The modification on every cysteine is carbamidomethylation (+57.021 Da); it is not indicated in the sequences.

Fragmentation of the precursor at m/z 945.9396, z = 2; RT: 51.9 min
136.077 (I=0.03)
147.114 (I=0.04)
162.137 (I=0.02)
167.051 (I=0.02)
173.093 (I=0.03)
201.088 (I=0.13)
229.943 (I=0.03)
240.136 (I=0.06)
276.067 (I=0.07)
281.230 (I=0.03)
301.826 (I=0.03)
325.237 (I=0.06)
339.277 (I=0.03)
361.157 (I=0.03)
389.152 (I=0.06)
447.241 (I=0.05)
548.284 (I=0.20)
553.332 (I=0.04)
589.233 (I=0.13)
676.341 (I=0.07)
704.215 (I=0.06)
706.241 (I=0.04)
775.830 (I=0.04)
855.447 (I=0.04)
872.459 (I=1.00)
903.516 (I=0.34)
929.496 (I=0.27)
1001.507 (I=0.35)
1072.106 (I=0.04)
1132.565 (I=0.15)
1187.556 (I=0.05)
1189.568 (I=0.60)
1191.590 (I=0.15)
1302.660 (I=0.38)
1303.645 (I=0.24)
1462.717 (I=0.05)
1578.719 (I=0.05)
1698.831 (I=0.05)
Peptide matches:
#1 AELN(deam)CLGMEPVQTANSR (fairly high)
Calculated mass: 1889.8611 Da | Error: +1.8 ppm | Share of listed intensity explained: 60% | Protein's organism: Homo sapiens | Stretches of unproven order: A1-E2, L3-C5, G7-M8, P10-V11, T13-R17
Marked peaks:
ion	m/z
y8	872.459
y11	1189.568
y12	1302.660
y9	1001.507
y5	548.284
b2	201.088
b5	589.233
y6	676.341
int. N(deam)C	276.067
int. LN(deam)C	389.152
y8-NH3	855.447
a2	173.093

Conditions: Organism(s): Homo sapiens. Sample details: strain: U2OS; treatment: hydroxyurea; time: 2 h; extract: His10-SUMO-2 conjugate purification (denaturing). Protease: trypsin. MS2 fragmentation method: HCD.